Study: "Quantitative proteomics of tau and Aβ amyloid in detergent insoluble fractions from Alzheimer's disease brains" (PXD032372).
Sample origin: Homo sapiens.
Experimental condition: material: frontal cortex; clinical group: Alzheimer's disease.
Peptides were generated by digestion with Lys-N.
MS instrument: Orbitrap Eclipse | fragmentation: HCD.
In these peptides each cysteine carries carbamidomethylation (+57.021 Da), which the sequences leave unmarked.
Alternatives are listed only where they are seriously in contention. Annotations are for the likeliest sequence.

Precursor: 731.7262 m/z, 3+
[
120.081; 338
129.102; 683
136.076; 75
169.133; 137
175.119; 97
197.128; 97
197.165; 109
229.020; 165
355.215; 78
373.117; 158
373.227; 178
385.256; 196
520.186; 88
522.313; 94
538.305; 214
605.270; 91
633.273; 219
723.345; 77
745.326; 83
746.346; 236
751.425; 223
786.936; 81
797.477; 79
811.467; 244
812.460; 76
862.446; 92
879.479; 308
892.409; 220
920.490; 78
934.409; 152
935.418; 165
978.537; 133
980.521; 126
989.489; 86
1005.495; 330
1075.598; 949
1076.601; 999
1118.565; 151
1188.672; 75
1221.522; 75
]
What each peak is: 175.119 y1 +R, 385.256 y3 +PI, 522.313 y4 +H, 751.425 y6 +TQ, 879.479 y7 +Q, 978.537 y8 +V, 1075.598 y9 +P, 538.305 y9^2+, 1188.672 y10 +I, 862.446 y14^2+, 373.227 b3 +KMI, 745.326 b6 +PCD, 892.409 b7 +F, 1005.495 b8 +L, 1118.565 b9 +I, 355.215 b3-18, 169.133 int PV-28, 197.128 int PV, 373.117 int PCD, 520.186 int PCDF, 633.273 int PCDFL, 120.081 Imm-F, 1076.601 y9 M+1
Rank 1: KMIPCDFLIPVQTQHPIR
Certainty: 0.99
Other candidates: none
PTMs: only the fixed ones
Share of listed intensity explained: 68%
Bond coverage: 12 of 17
From protein: Glucose-6-phosphate isomerase (GPI, P06744)
Observed mass: 2192.157 Da